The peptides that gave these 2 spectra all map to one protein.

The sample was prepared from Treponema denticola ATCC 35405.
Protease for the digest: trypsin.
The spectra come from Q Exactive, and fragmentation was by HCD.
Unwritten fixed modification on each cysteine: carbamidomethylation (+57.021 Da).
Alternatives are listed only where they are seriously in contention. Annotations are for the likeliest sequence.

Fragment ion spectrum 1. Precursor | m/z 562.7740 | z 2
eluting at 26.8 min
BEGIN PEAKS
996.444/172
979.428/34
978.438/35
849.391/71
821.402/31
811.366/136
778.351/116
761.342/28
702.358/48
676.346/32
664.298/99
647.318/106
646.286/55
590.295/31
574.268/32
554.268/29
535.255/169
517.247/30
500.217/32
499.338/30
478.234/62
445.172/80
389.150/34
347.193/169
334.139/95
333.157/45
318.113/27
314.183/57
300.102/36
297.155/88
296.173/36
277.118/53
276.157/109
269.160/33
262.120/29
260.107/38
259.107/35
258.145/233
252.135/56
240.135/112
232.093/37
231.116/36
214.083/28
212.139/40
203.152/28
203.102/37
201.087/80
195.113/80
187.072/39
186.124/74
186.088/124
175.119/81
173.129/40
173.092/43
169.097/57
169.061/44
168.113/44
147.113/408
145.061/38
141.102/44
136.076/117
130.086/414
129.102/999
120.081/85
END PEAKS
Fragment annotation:
  147.11 y1 +K
  276.16 y2 +E
  347.19 y3 +A
  478.23 y4 +M
  535.26 y5 +G
  664.30 y6 +E
  811.37 y7 +F
  996.44 y9 +GQ
  186.12 b2 +KG
  314.18 b3 +Q
  590.30 b5 +FE
  647.32 b6 +G
  778.35 b7 +M
  849.39 b8 +A
  978.44 b9 +E
  129.10 y1-H2O
  130.09 y1-NH3
  258.15 y2-H2O
  517.25 y5-H2O
  646.29 y6-H2O
  979.43 y9-NH3
  168.11 b2-H2O
  169.10 b2-NH3
  296.17 b3-H2O
  297.16 b3-NH3
  821.40 a8
  169.06 EG-H2O internal
  173.09 AE-CO internal
  186.09 GQ internal
  187.07 EG internal
  201.09 AE internal
  259.11 FE-H2O internal
  260.11 GMA internal
  277.12 FE internal
  300.10 EGM-H2O internal
  318.11 EGM internal
  333.16 GQF internal
  334.14 FEG internal
  389.15 EGMA internal
  120.08 F immonium
Peptide call: KGQFEGMAEK
Match confidence: 99%

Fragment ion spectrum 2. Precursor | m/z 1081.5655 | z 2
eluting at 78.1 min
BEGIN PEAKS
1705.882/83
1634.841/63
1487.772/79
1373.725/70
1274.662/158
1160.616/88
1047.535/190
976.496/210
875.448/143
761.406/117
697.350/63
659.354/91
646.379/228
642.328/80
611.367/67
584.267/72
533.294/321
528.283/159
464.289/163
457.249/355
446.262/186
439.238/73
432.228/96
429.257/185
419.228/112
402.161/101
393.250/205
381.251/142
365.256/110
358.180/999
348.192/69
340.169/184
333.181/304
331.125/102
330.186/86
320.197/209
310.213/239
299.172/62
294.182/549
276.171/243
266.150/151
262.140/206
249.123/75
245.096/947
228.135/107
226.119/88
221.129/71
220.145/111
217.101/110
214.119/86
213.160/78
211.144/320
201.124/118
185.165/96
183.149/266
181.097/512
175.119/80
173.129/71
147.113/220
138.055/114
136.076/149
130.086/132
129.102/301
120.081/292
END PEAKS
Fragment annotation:
  147.11 y1 +K
  262.14 y2 +D
  333.18 y3 +A
  446.26 y4 +I
  533.29 y5 +S
  646.38 y6 +L
  761.41 y7 +D
  875.45 y8 +N
  976.50 y9 +T
  1047.54 y10 +A
  1160.62 y11 +L
  1274.66 y12 +N
  1373.73 y13 +V
  1487.77 y14 +N
  1634.84 y15 +F
  1705.88 y16 +A
  245.10 b2 +M[Oxidation]P
  358.18 b3 +L
  457.25 b4 +V
  528.28 b5 +A
  129.10 y1-H2O
  130.09 y1-NH3
  181.10 b2-CH4SO
  294.18 b3-CH4SO
  340.17 b3-H2O
  393.25 b4-CH4SO
  439.24 b4-H2O
  464.29 b5-CH4SO
  217.10 a2
  330.19 a3
  429.26 a4
  173.13 LS-CO internal
  183.15 PL-CO internal
  185.17 LV-CO internal
  201.12 LS internal
  211.14 PL internal
  213.16 LV internal
  214.12 NV internal
  228.14 NL internal
  299.17 NLA internal
  310.21 PLV internal
  331.13 TND internal
  381.25 PLVA internal
  402.16 ATND internal
  432.23 VAFN internal
  120.08 F immonium
Peptide call: M[Oxidation]PLVAFNVNLATNDLSIADK
Match confidence: 99%

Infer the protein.
glutamate formimidoyltransferase (TDE_0296, Q73QZ7).

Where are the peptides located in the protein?
KGQFEGMAEK (144-153), MPLVAFNVNLATNDLSIADK (181-200).

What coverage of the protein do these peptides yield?
The coverage comes to 30 of 299 residues, or 10%.